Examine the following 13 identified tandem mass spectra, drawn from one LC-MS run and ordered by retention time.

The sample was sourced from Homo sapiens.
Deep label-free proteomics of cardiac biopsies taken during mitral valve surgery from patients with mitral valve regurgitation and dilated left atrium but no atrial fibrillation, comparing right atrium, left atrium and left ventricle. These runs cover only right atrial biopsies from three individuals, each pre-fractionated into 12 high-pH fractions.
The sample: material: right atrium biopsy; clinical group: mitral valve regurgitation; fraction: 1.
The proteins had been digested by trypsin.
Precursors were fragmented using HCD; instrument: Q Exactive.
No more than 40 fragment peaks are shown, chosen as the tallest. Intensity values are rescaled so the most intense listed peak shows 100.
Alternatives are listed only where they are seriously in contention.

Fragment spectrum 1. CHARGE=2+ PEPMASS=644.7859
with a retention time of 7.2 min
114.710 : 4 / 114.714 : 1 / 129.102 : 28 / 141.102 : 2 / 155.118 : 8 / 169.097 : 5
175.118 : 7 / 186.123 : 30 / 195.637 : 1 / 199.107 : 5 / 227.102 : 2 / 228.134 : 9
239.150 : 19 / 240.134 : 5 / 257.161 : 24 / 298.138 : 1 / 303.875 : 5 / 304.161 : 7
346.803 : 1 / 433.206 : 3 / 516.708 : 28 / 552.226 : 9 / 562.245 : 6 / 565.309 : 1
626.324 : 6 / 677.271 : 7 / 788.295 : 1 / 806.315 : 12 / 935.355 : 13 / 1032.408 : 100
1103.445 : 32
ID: GKAPEEDEEER
P(correct): 99%
Other possibilities: n/a
Elemental formula: C51H81N15O24; Precursor error: -0.5 ppm; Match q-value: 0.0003; Neutral mass: 1287.557 Da
Peak identities:
114.710 : 4 ? / 114.714 : 1 ? / 129.102 : 28 ? / 141.102 : 2 ? / 155.118 : 8 ? / 169.097 : 5 b2-NH3+
175.118 : 7 y1+ / 186.123 : 30 b2+ / 195.637 : 1 ? / 199.107 : 5 internal PE-CO / 227.102 : 2 internal PE / 228.134 : 9 ?
239.150 : 19 b3-H2O+ / 240.134 : 5 b3-NH3+ / 257.161 : 24 b3+ / 298.138 : 1 b6-NH3++ / 303.875 : 5 ? / 304.161 : 7 y2+
346.803 : 1 ? / 433.206 : 3 y3+ / 516.708 : 28 y8++ / 552.226 : 9 y9++ / 562.245 : 6 y4+ / 565.309 : 1 ?
626.324 : 6 ? / 677.271 : 7 y5+ / 788.295 : 1 ? / 806.315 : 12 y6+ / 935.355 : 13 y7+ / 1032.408 : 100 y8+
1103.445 : 32 y9+

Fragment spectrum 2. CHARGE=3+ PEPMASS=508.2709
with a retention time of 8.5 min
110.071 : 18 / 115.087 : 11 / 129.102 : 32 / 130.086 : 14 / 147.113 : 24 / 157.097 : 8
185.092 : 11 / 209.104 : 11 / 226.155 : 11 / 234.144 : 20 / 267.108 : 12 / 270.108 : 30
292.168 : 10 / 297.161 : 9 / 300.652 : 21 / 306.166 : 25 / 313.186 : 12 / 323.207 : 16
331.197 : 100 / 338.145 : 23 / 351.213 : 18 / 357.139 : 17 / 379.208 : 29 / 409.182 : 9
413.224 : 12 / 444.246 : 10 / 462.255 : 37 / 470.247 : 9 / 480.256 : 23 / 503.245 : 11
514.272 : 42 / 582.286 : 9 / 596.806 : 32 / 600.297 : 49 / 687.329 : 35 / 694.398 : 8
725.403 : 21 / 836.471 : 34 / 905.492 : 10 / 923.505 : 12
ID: AANRTPPKSPGDPSK
P(correct): 99%
Other possibilities: n/a
Elemental formula: C64H107N21O22; Precursor error: +0.6 ppm; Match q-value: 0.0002; Neutral mass: 1521.791 Da
Peak identities:
110.071 : 18 ? / 115.087 : 11 a2+ / 129.102 : 32 y1-H2O+ / 130.086 : 14 y1-NH3+ / 147.113 : 24 y1+ / 157.097 : 8 y3-H2O++
185.092 : 11 internal SP / 209.104 : 11 ? / 226.155 : 11 internal PK / 234.144 : 20 y2+ / 267.108 : 12 ? / 270.108 : 30 internal PGD
292.168 : 10 ? / 297.161 : 9 b6-H2O++ / 300.652 : 21 y6++ / 306.166 : 25 b6++ / 313.186 : 12 y3-H2O+ / 323.207 : 16 internal PPK
331.197 : 100 y3+ / 338.145 : 23 ? / 351.213 : 18 ? / 357.139 : 17 internal SPGD / 379.208 : 29 ? / 409.182 : 9 ?
413.224 : 12 b4+ / 444.246 : 10 ? / 462.255 : 37 b9++ / 470.247 : 9 ? / 480.256 : 23 ? / 503.245 : 11 y5+
514.272 : 42 b5+ / 582.286 : 9 y6-H2O+ / 596.806 : 32 b12++ / 600.297 : 49 y6+ / 687.329 : 35 y7+ / 694.398 : 8 ?
725.403 : 21 ? / 836.471 : 34 b8+ / 905.492 : 10 b9-H2O+ / 923.505 : 12 b9+

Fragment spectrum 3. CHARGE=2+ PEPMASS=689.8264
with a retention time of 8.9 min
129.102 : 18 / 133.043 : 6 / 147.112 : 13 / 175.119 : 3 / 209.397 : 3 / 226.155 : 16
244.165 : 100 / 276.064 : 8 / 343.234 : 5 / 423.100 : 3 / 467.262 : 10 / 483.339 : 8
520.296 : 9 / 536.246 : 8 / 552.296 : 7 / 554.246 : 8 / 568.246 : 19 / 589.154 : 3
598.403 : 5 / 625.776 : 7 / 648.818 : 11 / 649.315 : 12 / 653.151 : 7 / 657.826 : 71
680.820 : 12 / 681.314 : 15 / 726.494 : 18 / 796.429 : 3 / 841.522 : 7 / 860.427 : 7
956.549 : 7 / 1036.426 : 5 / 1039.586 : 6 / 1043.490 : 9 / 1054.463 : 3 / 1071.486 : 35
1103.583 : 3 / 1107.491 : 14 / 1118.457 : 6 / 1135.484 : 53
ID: C[+57.0215]DM[+15.9949]DDKRVVPK
P(correct): 99%
Other possibilities: n/a
Elemental formula: C55H95N17O20S2; Precursor error: +0.1 ppm; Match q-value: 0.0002; Neutral mass: 1377.638 Da
Peak identities:
129.102 : 18 y1-H2O+ / 133.043 : 6 a1+ / 147.112 : 13 y1+ / 175.119 : 3 ? / 209.397 : 3 ? / 226.155 : 16 y2-H2O+
244.165 : 100 y2+ / 276.064 : 8 b2+ / 343.234 : 5 y3+ / 423.100 : 3 b3+ / 467.262 : 10 ? / 483.339 : 8 internal KRVV
520.296 : 9 y9-CH4SO++ / 536.246 : 8 ? / 552.296 : 7 y9++ / 554.246 : 8 ? / 568.246 : 19 b9++ / 589.154 : 3 b5-CH4SO+
598.403 : 5 y5+ / 625.776 : 7 ? / 648.818 : 11 ? / 649.315 : 12 ? / 653.151 : 7 b5+ / 657.826 : 71 prec-CH4SO++
680.820 : 12 prec-H2O++ / 681.314 : 15 prec-NH3++ / 726.494 : 18 y6+ / 796.429 : 3 ? / 841.522 : 7 y7+ / 860.427 : 7 ?
956.549 : 7 y8+ / 1036.426 : 5 b8+ / 1039.586 : 6 y9-CH4SO+ / 1043.490 : 9 ? / 1054.463 : 3 ? / 1071.486 : 35 b9-CH4SO+
1103.583 : 3 y9+ / 1107.491 : 14 a9+ / 1118.457 : 6 b9-NH3+ / 1135.484 : 53 b9+

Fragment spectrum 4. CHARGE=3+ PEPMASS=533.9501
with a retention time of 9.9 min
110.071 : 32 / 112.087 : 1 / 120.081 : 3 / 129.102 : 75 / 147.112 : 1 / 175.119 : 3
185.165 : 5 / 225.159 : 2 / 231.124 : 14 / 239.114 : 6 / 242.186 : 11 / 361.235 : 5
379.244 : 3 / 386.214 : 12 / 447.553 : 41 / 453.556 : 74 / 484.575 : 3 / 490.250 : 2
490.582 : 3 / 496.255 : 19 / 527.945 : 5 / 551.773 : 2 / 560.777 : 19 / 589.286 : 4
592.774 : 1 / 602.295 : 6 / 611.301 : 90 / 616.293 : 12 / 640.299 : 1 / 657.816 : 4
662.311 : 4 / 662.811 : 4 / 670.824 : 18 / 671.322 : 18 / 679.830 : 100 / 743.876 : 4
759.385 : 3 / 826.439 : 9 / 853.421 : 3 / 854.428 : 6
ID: LKHTENTFSRPGGR
P(correct): 99%
Other possibilities: n/a
Elemental formula: C68H110N24O21; Precursor error: +0.5 ppm; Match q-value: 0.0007; Neutral mass: 1598.828 Da
Peak identities:
110.071 : 32 Imm-H / 112.087 : 1 Imm-R-NH3 / 120.081 : 3 Imm-F / 129.102 : 75 ? / 147.112 : 1 ? / 175.119 : 3 y1+
185.165 : 5 ? / 225.159 : 2 b2-NH3+ / 231.124 : 14 ? / 239.114 : 6 internal HT / 242.186 : 11 b2+ / 361.235 : 5 b3-H2O+
379.244 : 3 b3+ / 386.214 : 12 y4+ / 447.553 : 41 ? / 453.556 : 74 y12+++ / 484.575 : 3 ? / 490.250 : 2 ?
490.582 : 3 ? / 496.255 : 19 y9++ / 527.945 : 5 prec-H2O+++ / 551.773 : 2 y10-H2O++ / 560.777 : 19 y10++ / 589.286 : 4 ?
592.774 : 1 ? / 602.295 : 6 y11-H2O++ / 611.301 : 90 y11++ / 616.293 : 12 ? / 640.299 : 1 ? / 657.816 : 4 ?
662.311 : 4 ? / 662.811 : 4 ? / 670.824 : 18 y12-H2O++ / 671.322 : 18 y12-NH3++ / 679.830 : 100 y12++ / 743.876 : 4 y13++
759.385 : 3 y7-NH3+ / 826.439 : 9 ? / 853.421 : 3 ? / 854.428 : 6 ?

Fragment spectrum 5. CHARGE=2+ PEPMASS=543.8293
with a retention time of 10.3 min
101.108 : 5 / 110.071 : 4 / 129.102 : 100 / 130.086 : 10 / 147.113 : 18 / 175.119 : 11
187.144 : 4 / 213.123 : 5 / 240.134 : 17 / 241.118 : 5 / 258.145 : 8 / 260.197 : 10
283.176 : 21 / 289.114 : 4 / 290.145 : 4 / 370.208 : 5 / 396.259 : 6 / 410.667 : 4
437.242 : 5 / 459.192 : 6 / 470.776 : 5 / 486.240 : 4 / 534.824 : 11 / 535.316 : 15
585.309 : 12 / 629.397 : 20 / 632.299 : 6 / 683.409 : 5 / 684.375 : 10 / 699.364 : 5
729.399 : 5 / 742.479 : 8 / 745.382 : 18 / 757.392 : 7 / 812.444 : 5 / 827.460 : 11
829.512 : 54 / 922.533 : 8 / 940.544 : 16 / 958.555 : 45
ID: KESLSPGKLK
P(correct): 99%
Other possibilities: n/a
Elemental formula: C48H87N13O15; Precursor error: -0.4 ppm; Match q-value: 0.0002; Neutral mass: 1085.644 Da
Peak identities:
101.108 : 5 a1+ / 110.071 : 4 ? / 129.102 : 100 y1-H2O+ / 130.086 : 10 y1-NH3+ / 147.113 : 18 y1+ / 175.119 : 11 ?
187.144 : 4 ? / 213.123 : 5 ? / 240.134 : 17 b2-H2O+ / 241.118 : 5 b2-NH3+ / 258.145 : 8 b2+ / 260.197 : 10 y2+
283.176 : 21 internal PGK / 289.114 : 4 ? / 290.145 : 4 ? / 370.208 : 5 internal SPGK / 396.259 : 6 internal PGKL / 410.667 : 4 ?
437.242 : 5 ? / 459.192 : 6 ? / 470.776 : 5 b9++ / 486.240 : 4 ? / 534.824 : 11 prec-H2O++ / 535.316 : 15 prec-NH3++
585.309 : 12 ? / 629.397 : 20 y6+ / 632.299 : 6 ? / 683.409 : 5 ? / 684.375 : 10 ? / 699.364 : 5 b7+
729.399 : 5 ? / 742.479 : 8 y7+ / 745.382 : 18 ? / 757.392 : 7 ? / 812.444 : 5 ? / 827.460 : 11 b8+
829.512 : 54 y8+ / 922.533 : 8 b9-H2O+ / 940.544 : 16 b9+ / 958.555 : 45 y9+

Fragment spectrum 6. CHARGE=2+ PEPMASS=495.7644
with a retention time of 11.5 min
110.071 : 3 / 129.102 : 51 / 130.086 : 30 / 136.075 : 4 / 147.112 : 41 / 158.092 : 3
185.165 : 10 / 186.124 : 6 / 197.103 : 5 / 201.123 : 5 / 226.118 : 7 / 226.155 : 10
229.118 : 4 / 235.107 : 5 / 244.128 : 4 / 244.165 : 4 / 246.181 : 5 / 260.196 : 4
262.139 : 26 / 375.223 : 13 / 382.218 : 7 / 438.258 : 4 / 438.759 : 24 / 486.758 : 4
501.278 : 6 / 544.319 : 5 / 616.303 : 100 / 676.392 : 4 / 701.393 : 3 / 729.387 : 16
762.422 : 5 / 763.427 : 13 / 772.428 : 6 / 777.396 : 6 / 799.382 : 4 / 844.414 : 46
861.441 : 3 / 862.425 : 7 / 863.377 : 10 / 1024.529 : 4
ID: GRSSLDLDK
P(correct): 99%
Other possibilities: n/a
Elemental formula: C40H71N13O16; Precursor error: +0.1 ppm; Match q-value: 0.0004; Neutral mass: 989.514 Da
Peak identities:
110.071 : 3 ? / 129.102 : 51 y1-H2O+ / 130.086 : 30 y1-NH3+ / 136.075 : 4 ? / 147.112 : 41 y1+ / 158.092 : 3 ?
185.165 : 10 ? / 186.124 : 6 ? / 197.103 : 5 b2-NH3+ / 201.123 : 5 internal SL / 226.118 : 7 ? / 226.155 : 10 ?
229.118 : 4 internal LD / 235.107 : 5 ? / 244.128 : 4 y2-H2O+ / 244.165 : 4 ? / 246.181 : 5 ? / 260.196 : 4 ?
262.139 : 26 y2+ / 375.223 : 13 y3+ / 382.218 : 7 ? / 438.258 : 4 ? / 438.759 : 24 ? / 486.758 : 4 prec-H2O++
501.278 : 6 b5+ / 544.319 : 5 ? / 616.303 : 100 b6+ / 676.392 : 4 ? / 701.393 : 3 a7+ / 729.387 : 16 b7+
762.422 : 5 ? / 763.427 : 13 ? / 772.428 : 6 ? / 777.396 : 6 y7+ / 799.382 : 4 ? / 844.414 : 46 b8+
861.441 : 3 ? / 862.425 : 7 ? / 863.377 : 10 ? / 1024.529 : 4 ?

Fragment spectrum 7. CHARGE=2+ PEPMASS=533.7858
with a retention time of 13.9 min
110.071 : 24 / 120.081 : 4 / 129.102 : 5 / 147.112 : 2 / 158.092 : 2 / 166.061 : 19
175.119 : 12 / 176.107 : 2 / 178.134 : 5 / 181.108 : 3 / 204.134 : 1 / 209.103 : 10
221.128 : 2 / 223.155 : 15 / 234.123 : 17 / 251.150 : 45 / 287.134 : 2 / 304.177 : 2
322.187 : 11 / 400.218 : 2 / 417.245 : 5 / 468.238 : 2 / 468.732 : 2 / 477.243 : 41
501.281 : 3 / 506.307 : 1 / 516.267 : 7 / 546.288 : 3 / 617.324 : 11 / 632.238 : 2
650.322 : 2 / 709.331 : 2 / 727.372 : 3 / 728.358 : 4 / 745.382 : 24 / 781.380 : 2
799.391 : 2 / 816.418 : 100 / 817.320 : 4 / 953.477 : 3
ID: LHAQAELER
P(correct): 99%
Other possibilities: n/a
Elemental formula: C45H75N15O15; Precursor error: +0.3 ppm; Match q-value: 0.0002; Neutral mass: 1065.557 Da
Peak identities:
110.071 : 24 Imm-H / 120.081 : 4 ? / 129.102 : 5 ? / 147.112 : 2 ? / 158.092 : 2 y1-NH3+ / 166.061 : 19 ?
175.119 : 12 y1+ / 176.107 : 2 ? / 178.134 : 5 ? / 181.108 : 3 internal HA-CO / 204.134 : 1 ? / 209.103 : 10 internal HA
221.128 : 2 ? / 223.155 : 15 a2+ / 234.123 : 17 ? / 251.150 : 45 b2+ / 287.134 : 2 y2-NH3+ / 304.177 : 2 b3-H2O+
322.187 : 11 b3+ / 400.218 : 2 y3-NH3+ / 417.245 : 5 y3+ / 468.238 : 2 y8-H2O++ / 468.732 : 2 y8-NH3++ / 477.243 : 41 y8++
501.281 : 3 ? / 506.307 : 1 ? / 516.267 : 7 ? / 546.288 : 3 y4+ / 617.324 : 11 y5+ / 632.238 : 2 ?
650.322 : 2 b6+ / 709.331 : 2 ? / 727.372 : 3 y6-H2O+ / 728.358 : 4 y6-NH3+ / 745.382 : 24 y6+ / 781.380 : 2 ?
799.391 : 2 y7-NH3+ / 816.418 : 100 y7+ / 817.320 : 4 ? / 953.477 : 3 y8+

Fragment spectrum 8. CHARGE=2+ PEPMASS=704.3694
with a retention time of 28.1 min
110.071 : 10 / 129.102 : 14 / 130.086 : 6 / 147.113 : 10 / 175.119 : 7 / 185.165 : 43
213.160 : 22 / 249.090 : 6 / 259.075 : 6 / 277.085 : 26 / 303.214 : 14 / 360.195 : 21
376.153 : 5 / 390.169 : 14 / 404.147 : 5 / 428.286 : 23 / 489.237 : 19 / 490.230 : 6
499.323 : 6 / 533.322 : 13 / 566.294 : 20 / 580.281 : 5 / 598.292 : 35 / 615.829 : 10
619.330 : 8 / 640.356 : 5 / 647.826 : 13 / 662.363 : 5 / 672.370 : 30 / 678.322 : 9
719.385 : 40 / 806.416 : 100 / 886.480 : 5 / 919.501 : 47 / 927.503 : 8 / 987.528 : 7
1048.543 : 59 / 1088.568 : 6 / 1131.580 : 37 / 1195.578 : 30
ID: LVM[+15.9949]ELSGEMVRK
P(correct): 99%
Other possibilities: n/a
Elemental formula: C59H106N16O19S2; Precursor error: -1.4 ppm; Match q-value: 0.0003; Neutral mass: 1406.724 Da
Peak identities:
110.071 : 10 ? / 129.102 : 14 y1-H2O+ / 130.086 : 6 y1-NH3+ / 147.113 : 10 y1+ / 175.119 : 7 ? / 185.165 : 43 a2+
213.160 : 22 b2+ / 249.090 : 6 internal M[+15.9949]E-CO / 259.075 : 6 internal M[+15.9949]E-H2O / 277.085 : 26 internal M[+15.9949]E / 303.214 : 14 y2+ / 360.195 : 21 b3+
376.153 : 5 internal VM[+15.9949]E / 390.169 : 14 internal M[+15.9949]EL / 404.147 : 5 ? / 428.286 : 23 ? / 489.237 : 19 b4+ / 490.230 : 6 ?
499.323 : 6 ? / 533.322 : 13 y4+ / 566.294 : 20 y10-CH4SO++ / 580.281 : 5 ? / 598.292 : 35 y10++ / 615.829 : 10 y11-CH4SO++
619.330 : 8 ? / 640.356 : 5 ? / 647.826 : 13 y11++ / 662.363 : 5 y5+ / 672.370 : 30 prec-CH4SO++ / 678.322 : 9 ?
719.385 : 40 y6+ / 806.416 : 100 y7+ / 886.480 : 5 ? / 919.501 : 47 y8+ / 927.503 : 8 ? / 987.528 : 7 ?
1048.543 : 59 y9+ / 1088.568 : 6 ? / 1131.580 : 37 y10-CH4SO+ / 1195.578 : 30 y10+

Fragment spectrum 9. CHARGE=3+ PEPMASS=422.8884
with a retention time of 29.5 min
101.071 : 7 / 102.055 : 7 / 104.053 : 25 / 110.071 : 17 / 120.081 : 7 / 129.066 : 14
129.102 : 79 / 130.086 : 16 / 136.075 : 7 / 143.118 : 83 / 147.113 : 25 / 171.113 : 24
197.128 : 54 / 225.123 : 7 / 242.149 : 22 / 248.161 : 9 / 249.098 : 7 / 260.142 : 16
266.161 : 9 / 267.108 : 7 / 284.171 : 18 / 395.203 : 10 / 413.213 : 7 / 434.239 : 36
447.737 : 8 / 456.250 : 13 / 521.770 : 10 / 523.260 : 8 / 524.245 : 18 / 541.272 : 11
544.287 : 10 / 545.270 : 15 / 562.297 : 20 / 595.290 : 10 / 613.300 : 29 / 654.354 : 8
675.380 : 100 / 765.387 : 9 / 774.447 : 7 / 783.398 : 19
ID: [-17.0265]-QIMKEIQEHK
P(correct): 99%
Other possibilities: n/a
Elemental formula: C55H91N15O17S; Precursor error: -0.3 ppm; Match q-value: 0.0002; Neutral mass: 1265.643 Da
Peak identities:
101.071 : 7 Imm-Q / 102.055 : 7 Imm-E / 104.053 : 25 Imm-M / 110.071 : 17 Imm-H / 120.081 : 7 ? / 129.066 : 14 ?
129.102 : 79 y1-H2O+ / 130.086 : 16 y1-NH3+ / 136.075 : 7 ? / 143.118 : 83 ? / 147.113 : 25 y1+ / 171.113 : 24 ?
197.128 : 54 a2+ / 225.123 : 7 b2+ / 242.149 : 22 ? / 248.161 : 9 ? / 249.098 : 7 ? / 260.142 : 16 ?
266.161 : 9 y2-H2O+ / 267.108 : 7 ? / 284.171 : 18 y2+ / 395.203 : 10 y3-H2O+ / 413.213 : 7 y3+ / 434.239 : 36 ?
447.737 : 8 y7-NH3++ / 456.250 : 13 y7++ / 521.770 : 10 y8++ / 523.260 : 8 y4-H2O+ / 524.245 : 18 y4-NH3+ / 541.272 : 11 y4+
544.287 : 10 ? / 545.270 : 15 ? / 562.297 : 20 ? / 595.290 : 10 b5-H2O+ / 613.300 : 29 b5+ / 654.354 : 8 y5+
675.380 : 100 ? / 765.387 : 9 y6-H2O+ / 774.447 : 7 ? / 783.398 : 19 y6+

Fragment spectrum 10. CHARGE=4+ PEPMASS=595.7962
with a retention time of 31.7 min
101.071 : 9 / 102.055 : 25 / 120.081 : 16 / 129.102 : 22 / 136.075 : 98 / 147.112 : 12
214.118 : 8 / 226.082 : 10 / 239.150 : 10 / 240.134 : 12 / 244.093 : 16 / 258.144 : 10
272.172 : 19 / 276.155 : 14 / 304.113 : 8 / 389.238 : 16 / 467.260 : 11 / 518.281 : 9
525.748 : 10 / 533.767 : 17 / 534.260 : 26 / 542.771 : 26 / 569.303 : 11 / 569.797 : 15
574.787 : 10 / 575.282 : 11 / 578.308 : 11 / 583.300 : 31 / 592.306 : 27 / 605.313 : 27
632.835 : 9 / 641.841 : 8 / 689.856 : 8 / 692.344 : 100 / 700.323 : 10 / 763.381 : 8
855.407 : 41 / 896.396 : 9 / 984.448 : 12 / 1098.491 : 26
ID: QKQVKDNENVVNEYSSELEK
P(correct): 99%
Other possibilities: n/a
Elemental formula: C100H162N28O39; Precursor error: +0.1 ppm; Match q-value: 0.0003; Neutral mass: 2379.156 Da
Peak identities:
101.071 : 9 a1+ / 102.055 : 25 Imm-E / 120.081 : 16 b2-H2O++ / 129.102 : 22 y1-H2O+ / 136.075 : 98 Imm-Y / 147.112 : 12 y1+
214.118 : 8 internal NV / 226.082 : 10 internal NE-H2O / 239.150 : 10 b2-H2O+ / 240.134 : 12 b2-NH3+ / 244.093 : 16 internal NE / 258.144 : 10 y2-H2O+
272.172 : 19 ? / 276.155 : 14 y2+ / 304.113 : 8 internal SSE / 389.238 : 16 y3+ / 467.260 : 11 b4-NH3+ / 518.281 : 9 y4+
525.748 : 10 ? / 533.767 : 17 b9-H2O++ / 534.260 : 26 b9-NH3++ / 542.771 : 26 b9++ / 569.303 : 11 ? / 569.797 : 15 ?
574.787 : 10 ? / 575.282 : 11 ? / 578.308 : 11 ? / 583.300 : 31 b10-H2O++ / 592.306 : 27 b10++ / 605.313 : 27 y5+
632.835 : 9 b11-H2O++ / 641.841 : 8 b11++ / 689.856 : 8 b12-H2O++ / 692.344 : 100 y6+ / 700.323 : 10 ? / 763.381 : 8 b13++
855.407 : 41 y7+ / 896.396 : 9 ? / 984.448 : 12 y8+ / 1098.491 : 26 y9+

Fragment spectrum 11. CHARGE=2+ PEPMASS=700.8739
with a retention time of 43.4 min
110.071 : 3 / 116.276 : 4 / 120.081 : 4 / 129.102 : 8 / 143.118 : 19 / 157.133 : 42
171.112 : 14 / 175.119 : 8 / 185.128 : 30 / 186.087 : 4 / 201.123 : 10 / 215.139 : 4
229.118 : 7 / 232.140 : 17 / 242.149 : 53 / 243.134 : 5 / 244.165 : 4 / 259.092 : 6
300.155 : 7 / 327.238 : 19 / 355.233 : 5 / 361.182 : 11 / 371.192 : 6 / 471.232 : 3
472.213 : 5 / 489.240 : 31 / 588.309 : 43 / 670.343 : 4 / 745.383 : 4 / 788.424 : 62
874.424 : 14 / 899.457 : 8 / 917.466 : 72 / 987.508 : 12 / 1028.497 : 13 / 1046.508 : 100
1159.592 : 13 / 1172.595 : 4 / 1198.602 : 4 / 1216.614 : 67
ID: ALGLEESLVQEGR
P(correct): 99%
Other possibilities: n/a
Elemental formula: C59H101N17O22; Precursor error: +1.8 ppm; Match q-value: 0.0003; Neutral mass: 1399.733 Da
Peak identities:
110.071 : 3 ? / 116.276 : 4 ? / 120.081 : 4 ? / 129.102 : 8 ? / 143.118 : 19 internal LG-CO / 157.133 : 42 a2+
171.112 : 14 internal LG / 175.119 : 8 y1+ / 185.128 : 30 b2+ / 186.087 : 4 ? / 201.123 : 10 internal SL / 215.139 : 4 internal LE-CO
229.118 : 7 ? / 232.140 : 17 y2+ / 242.149 : 53 b3+ / 243.134 : 5 internal LE / 244.165 : 4 ? / 259.092 : 6 internal EE
300.155 : 7 internal GLE / 327.238 : 19 a4+ / 355.233 : 5 b4+ / 361.182 : 11 y3+ / 371.192 : 6 ? / 471.232 : 3 y4-H2O+
472.213 : 5 y4-NH3+ / 489.240 : 31 y4+ / 588.309 : 43 y5+ / 670.343 : 4 ? / 745.383 : 4 ? / 788.424 : 62 y7+
874.424 : 14 ? / 899.457 : 8 y8-H2O+ / 917.466 : 72 y8+ / 987.508 : 12 ? / 1028.497 : 13 y9-H2O+ / 1046.508 : 100 y9+
1159.592 : 13 y10+ / 1172.595 : 4 ? / 1198.602 : 4 y11-H2O+ / 1216.614 : 67 y11+

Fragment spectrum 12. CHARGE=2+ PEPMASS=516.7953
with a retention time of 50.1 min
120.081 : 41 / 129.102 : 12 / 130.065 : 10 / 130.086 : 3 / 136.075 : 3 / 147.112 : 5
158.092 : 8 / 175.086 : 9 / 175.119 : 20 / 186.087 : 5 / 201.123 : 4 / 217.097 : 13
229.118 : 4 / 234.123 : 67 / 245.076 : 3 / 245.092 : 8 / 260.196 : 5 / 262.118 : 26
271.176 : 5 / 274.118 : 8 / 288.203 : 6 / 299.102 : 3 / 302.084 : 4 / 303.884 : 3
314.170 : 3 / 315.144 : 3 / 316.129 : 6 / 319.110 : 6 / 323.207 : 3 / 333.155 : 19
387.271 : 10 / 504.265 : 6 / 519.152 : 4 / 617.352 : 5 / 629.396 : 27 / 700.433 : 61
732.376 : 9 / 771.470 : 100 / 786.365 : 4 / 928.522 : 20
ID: NFAALEVLR
P(correct): 99%
Other possibilities: n/a
Elemental formula: C47H77N13O13; Precursor error: -0.3 ppm; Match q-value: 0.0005; Neutral mass: 1031.576 Da
Peak identities:
120.081 : 41 Imm-F / 129.102 : 12 ? / 130.065 : 10 ? / 130.086 : 3 ? / 136.075 : 3 ? / 147.112 : 5 ?
158.092 : 8 y1-NH3+ / 175.086 : 9 ? / 175.119 : 20 y1+ / 186.087 : 5 ? / 201.123 : 4 internal EV-CO / 217.097 : 13 ?
229.118 : 4 internal EV / 234.123 : 67 a2+ / 245.076 : 3 ? / 245.092 : 8 b2-NH3+ / 260.196 : 5 ? / 262.118 : 26 b2+
271.176 : 5 y2-NH3+ / 274.118 : 8 ? / 288.203 : 6 y2+ / 299.102 : 3 ? / 302.084 : 4 ? / 303.884 : 3 ?
314.170 : 3 internal ALE / 315.144 : 3 b3-H2O+ / 316.129 : 6 b3-NH3+ / 319.110 : 6 ? / 323.207 : 3 ? / 333.155 : 19 b3+
387.271 : 10 y3+ / 504.265 : 6 ? / 519.152 : 4 ? / 617.352 : 5 ? / 629.396 : 27 y5+ / 700.433 : 61 y6+
732.376 : 9 ? / 771.470 : 100 y7+ / 786.365 : 4 ? / 928.522 : 20 ?

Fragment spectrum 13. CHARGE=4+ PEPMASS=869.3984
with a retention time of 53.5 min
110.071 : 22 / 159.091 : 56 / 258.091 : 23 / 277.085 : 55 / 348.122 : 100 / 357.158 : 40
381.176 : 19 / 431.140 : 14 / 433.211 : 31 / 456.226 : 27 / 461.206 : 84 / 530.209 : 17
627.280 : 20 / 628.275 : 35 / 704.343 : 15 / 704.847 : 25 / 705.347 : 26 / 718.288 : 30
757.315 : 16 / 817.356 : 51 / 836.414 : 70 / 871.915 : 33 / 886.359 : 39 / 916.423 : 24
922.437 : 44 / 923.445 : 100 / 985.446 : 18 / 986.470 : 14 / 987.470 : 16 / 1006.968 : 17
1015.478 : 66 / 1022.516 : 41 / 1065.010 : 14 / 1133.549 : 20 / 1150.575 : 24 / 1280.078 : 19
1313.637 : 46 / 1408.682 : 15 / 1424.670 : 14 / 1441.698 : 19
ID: M[+15.9949]EAIPC[+57.0215]VVGDEEVWTSDVQYQVSPFNHGHK
P(correct): 99%
Other possibilities: n/a
Elemental formula: C152H224N40O50S2; Precursor error: -0.3 ppm; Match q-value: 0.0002; Neutral mass: 3473.564 Da
Peak identities:
110.071 : 22 Imm-H / 159.091 : 56 Imm-W / 258.091 : 23 internal PC[+57.0215] / 277.085 : 55 b2+ / 348.122 : 100 b3+ / 357.158 : 40 internal PC[+57.0215]V
381.176 : 19 ? / 431.140 : 14 internal GDEE / 433.211 : 31 a4+ / 456.226 : 27 internal PC[+57.0215]VV / 461.206 : 84 b4+ / 530.209 : 17 ?
627.280 : 20 ? / 628.275 : 35 internal PC[+57.0215]VVGD / 704.343 : 15 ? / 704.847 : 25 ? / 705.347 : 26 ? / 718.288 : 30 b6+
757.315 : 16 ? / 817.356 : 51 b7+ / 836.414 : 70 y7+ / 871.915 : 33 y15++ / 886.359 : 39 ? / 916.423 : 24 b8+
922.437 : 44 y16++ / 923.445 : 100 y8+ / 985.446 : 18 ? / 986.470 : 14 ? / 987.470 : 16 ? / 1006.968 : 17 y17-NH3++
1015.478 : 66 y17++ / 1022.516 : 41 y9+ / 1065.010 : 14 y18++ / 1133.549 : 20 y10-NH3+ / 1150.575 : 24 y10+ / 1280.078 : 19 y22++
1313.637 : 46 y11+ / 1408.682 : 15 ? / 1424.670 : 14 y12-NH3+ / 1441.698 : 19 y12+